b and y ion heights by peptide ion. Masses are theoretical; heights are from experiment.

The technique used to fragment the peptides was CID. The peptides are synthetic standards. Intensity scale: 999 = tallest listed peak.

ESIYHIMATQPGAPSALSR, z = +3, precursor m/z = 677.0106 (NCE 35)
262.151=50 = y2+, 315.648=90 = b5++, 330.166=10 = b3+, 372.190=10 = b6++, 375.235=50 = y3+,
428.238=809 = y9++, 437.710=20 = b7++, 446.272=20 = y4+, 492.267=60 = y10++, 523.752=60 = b9++,
533.304=50 = y5+, 542.791=40 = y11++, 587.782=460 = b10++, 630.357=559 = y6+, 636.308=70 = b11++,
643.830=50 = y13++, 664.819=230 = b12++, 700.337=320 = b13++, 701.394=70 = y7+, 743.372=30 = b6+,
748.864=20 = b14++, 758.416=100 = y8+, 768.901=20 = y15++, 792.380=10 = b15++, 850.433=20 = y16++,
855.468=999 = y9+, 874.413=60 = b7+, 884.440=70 = b17++, 906.975=20 = y17++, 927.956=100 = b18++,
945.450=70 = b8+, 950.491=50 = y18++, 983.527=10 = y10+, 1046.498=60 = b9+, 1174.556=260 = b10+,
1399.736=20 = y14+

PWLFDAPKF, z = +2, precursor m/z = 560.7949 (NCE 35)
166.086=20 = y1+, 284.139=629 = b2+, 294.181=130 = y2+, 391.234=240 = y3+, 397.223=280 = b3+,
462.271=529 = y4+, 478.255=60 = b8++, 512.269=30 = y8++, 544.292=100 = b4+, 577.298=120 = y5+,
659.319=519 = b5+, 724.366=490 = y6+, 730.356=210 = b6+, 827.409=70 = b7+, 837.451=999 = y7+,
955.504=90 = b8+, 1023.530=140 = y8+

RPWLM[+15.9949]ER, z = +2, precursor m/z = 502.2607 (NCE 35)
175.119=695 = y1+, 254.161=999 = b2+, 304.162=87 = y2+, 424.210=217 = y6++, 440.240=565 = b3+,
553.325=261 = b4+, 564.281=43 = y4+, 700.360=174 = b5+, 750.360=608 = y5+, 829.403=782 = b6+,
847.413=999 = y6+

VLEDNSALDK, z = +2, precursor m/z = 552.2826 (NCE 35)
213.160=210 = b2+, 262.140=80 = y2+, 342.202=40 = b3+, 375.224=50 = y3+, 446.261=60 = y4+,
457.229=40 = b4+, 502.748=130 = y9++, 533.293=50 = y5+, 571.272=10 = b5+, 647.336=70 = y6+,
729.341=20 = b7+, 762.363=220 = y7+, 842.425=50 = b8+, 891.405=999 = y8+, 957.452=40 = b9+,
1004.490=50 = y9+

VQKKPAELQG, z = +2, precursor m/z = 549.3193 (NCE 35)
204.098=120 = y2+, 228.134=589 = b2+, 317.182=110 = y3+, 356.229=100 = b3+, 435.756=130 = y8++,
446.225=40 = y4+, 447.774=80 = b8++, 484.324=240 = b4+, 499.785=160 = y9++, 511.803=999 = b9++,
517.262=40 = y5+, 581.377=20 = b5+, 614.314=519 = y6+, 652.414=50 = b6+, 742.409=460 = y7+,
781.457=320 = b7+, 870.504=889 = y8+, 894.541=509 = b8+